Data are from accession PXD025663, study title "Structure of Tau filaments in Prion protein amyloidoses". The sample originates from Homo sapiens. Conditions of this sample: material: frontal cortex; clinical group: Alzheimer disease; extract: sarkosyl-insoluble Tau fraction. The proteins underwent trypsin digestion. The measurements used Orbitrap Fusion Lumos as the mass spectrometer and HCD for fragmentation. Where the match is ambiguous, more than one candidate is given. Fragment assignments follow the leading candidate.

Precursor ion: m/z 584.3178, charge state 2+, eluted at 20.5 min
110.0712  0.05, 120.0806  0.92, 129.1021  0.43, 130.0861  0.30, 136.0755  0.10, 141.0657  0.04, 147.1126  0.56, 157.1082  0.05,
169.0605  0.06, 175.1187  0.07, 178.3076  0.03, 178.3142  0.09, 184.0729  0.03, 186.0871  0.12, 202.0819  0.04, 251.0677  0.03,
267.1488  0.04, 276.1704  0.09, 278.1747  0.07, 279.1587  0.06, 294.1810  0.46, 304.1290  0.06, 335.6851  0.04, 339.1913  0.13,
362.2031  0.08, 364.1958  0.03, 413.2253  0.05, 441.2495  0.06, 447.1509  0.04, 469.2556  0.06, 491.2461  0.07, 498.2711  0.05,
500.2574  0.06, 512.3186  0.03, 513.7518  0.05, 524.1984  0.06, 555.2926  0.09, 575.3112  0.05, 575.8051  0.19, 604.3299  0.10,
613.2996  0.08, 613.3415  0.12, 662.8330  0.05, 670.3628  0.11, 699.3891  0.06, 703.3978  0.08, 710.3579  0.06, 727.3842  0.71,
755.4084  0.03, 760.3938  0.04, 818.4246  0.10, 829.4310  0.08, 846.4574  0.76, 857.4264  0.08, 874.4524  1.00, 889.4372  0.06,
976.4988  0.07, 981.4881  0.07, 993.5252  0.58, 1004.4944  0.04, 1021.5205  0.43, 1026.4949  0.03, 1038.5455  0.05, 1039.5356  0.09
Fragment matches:
874.4524 b8
120.0806 imm(F)
846.4574 a8
727.3842 b7
993.5252 a9
147.1126 y1
294.1810 y2
1021.5205 b9
129.1021 y1-H2O
130.0861 y1-NH3
575.8051 precursor-NH3++
613.3415 b5
670.3628 b6
555.2926 y5
276.1704 y2-H2O
857.4264 b8-NH3
500.2574 b4
441.2495 y3
710.3579 b7-NH3
699.3891 a7
498.2711 y4
575.3112 precursor-H2O++
413.2253 b3
1004.4944 b9-NH3
335.6851 b6++
364.1958 b7++
755.4084 y7
Leading candidate: RQQSLGGFFK, probability 99%
Mods: none | Monoisotopic mass: 1166.6196 Da | Mass error: +1.2 ppm | Bond coverage: 7 of 9 | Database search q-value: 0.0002 | Source protein: Breast carcinoma-amplified sequence 1 (BCAS1, O75363) | Species: Homo sapiens | Residues whose order the peaks leave open: R1-Q3